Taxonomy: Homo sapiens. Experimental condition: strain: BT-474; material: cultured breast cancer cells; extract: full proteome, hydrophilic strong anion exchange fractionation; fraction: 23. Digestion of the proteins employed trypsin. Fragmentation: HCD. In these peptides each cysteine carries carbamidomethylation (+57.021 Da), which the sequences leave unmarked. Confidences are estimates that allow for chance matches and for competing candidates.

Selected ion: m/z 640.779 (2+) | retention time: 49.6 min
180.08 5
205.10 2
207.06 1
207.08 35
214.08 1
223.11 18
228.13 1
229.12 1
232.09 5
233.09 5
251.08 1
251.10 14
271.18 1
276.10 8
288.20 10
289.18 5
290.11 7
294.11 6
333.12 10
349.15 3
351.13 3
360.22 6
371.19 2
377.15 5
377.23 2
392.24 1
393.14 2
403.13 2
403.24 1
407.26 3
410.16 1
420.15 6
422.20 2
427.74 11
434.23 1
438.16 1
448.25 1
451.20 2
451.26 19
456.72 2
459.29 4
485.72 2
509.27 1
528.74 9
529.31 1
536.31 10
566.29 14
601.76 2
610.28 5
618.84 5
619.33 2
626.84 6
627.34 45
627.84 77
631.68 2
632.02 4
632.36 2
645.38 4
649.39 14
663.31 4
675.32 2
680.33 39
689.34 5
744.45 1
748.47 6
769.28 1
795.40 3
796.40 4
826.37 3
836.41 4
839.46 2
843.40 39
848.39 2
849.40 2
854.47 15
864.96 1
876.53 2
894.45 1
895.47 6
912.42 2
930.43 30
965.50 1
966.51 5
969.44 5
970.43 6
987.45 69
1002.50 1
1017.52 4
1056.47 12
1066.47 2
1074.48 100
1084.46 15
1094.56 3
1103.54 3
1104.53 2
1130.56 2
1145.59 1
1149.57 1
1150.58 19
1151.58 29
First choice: (carb)-YSGSYNDYLR - 0.99
Molecular formula: C56H77N15O20 | Bond coverage: 8 of 9 | Protein's organism: Homo sapiens | Stretches of unproven order: L9-R10
Identified fragments: {"207.08": "b1", "214.08": "int SGS-H2O", "223.11": "int SY-CO", "232.09": "int SGS", "233.09": "int SY-H2O", "251.10": "int SY", "271.18": "y2-NH3", "276.10": "b2-H2O", "288.20": "y2", "294.11": "b2", "333.12": "b3-H2O", "351.13": "b3", "393.14": "int YND", "410.16": "a4", "420.15": "b4-H2O", "422.20": "y6++", "434.23": "y3-NH3", "438.16": "b4", "451.26": "y3", "456.72": "y7-H2O++", "528.74": "y9-H2O++", "566.29": "y4", "663.31": "y5-NH3", "680.33": "y5", "826.37": "y6-NH3", "843.40": "y6", "912.42": "y7-H2O", "930.43": "y7", "969.44": "y8-H2O", "970.43": "y8-NH3", "987.45": "y8", "1056.47": "y9-H2O", "1074.48": "y9"}